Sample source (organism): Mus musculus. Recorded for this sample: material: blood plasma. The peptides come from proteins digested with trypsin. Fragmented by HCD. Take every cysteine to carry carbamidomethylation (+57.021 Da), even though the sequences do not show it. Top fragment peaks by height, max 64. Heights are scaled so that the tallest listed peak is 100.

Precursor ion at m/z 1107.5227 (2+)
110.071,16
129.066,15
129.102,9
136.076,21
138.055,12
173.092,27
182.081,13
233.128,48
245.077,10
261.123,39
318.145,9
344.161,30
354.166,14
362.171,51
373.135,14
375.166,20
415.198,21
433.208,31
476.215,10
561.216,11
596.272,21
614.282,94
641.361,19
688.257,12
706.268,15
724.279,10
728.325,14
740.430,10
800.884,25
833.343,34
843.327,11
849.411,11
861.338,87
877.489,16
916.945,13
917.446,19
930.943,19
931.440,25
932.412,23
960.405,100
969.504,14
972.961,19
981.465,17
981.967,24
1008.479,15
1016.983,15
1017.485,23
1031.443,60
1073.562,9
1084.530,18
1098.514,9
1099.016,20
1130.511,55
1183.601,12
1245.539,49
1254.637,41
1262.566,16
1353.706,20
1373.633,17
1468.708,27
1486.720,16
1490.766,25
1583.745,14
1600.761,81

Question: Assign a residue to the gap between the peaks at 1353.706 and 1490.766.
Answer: A residue mass of 137.059, that of histidine (H), matches the observed gap of 137.060.

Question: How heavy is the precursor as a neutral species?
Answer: In daltons, 2213.031, from (m/z − 1.00728) × 2.

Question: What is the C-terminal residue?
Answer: Tyrosine, i.e. Y.

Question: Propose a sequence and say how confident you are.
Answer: GAEDSTYHVAVDKLNPYTAY (confident)

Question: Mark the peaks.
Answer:
b9 960.405
y5 614.282
b8 861.338
b15 1600.761
b10 1031.443
b11 1130.511
int PYT 362.171
b12 1245.539
int PY-CO 233.128
y11 1254.637
int PY 261.123
a8 833.343
int PYTA 433.208
int PYT-H2O 344.161
b14-H2O 1468.708
int TA 173.092
b17²⁺ 13C 931.440
b15²⁺ 800.884
y13 1490.766
b18²⁺ 13C 981.967
a9 932.412
b19²⁺ 13C 1017.485
y5-H2O 596.272
Y immonium 136.076
y12 1353.706
prec-NH3²⁺ 1099.016
int NPY 375.166
b17²⁺ 930.943
b18-NH3²⁺ 972.961
y9 1084.530
b13 1373.633
b18²⁺ 981.465
H immonium 110.071
b14 1486.720
b19²⁺ 1016.983
b2 129.066
b19-NH3²⁺ 1008.479
b7-H2O 706.268
y8 969.504
y3 354.166
b15-NH3 1583.745
b4 373.135
y6 728.325
y1 182.081
y10 1183.601
b8-H2O 843.327
b16²⁺ 849.411
b6 561.216
b7 724.279
int NPYT 476.215
int ED 245.077
prec-H2O²⁺ 1098.514

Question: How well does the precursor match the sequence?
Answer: Theoretical m/z = 1107.5211, thus error = +1.4 ppm.

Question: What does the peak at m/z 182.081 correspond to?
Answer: You are looking at y1 at m/z 182.081, which corresponds to the last residue (Y), charge 1+.

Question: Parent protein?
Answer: Leukemia inhibitory factor receptor (Lifr, P42703), residues 481 to 500.

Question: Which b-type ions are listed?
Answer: b2, b4, b6, b7, b8, b9, b10, b11, b12, b13, b14, b15, b16, b17, b18 and b19.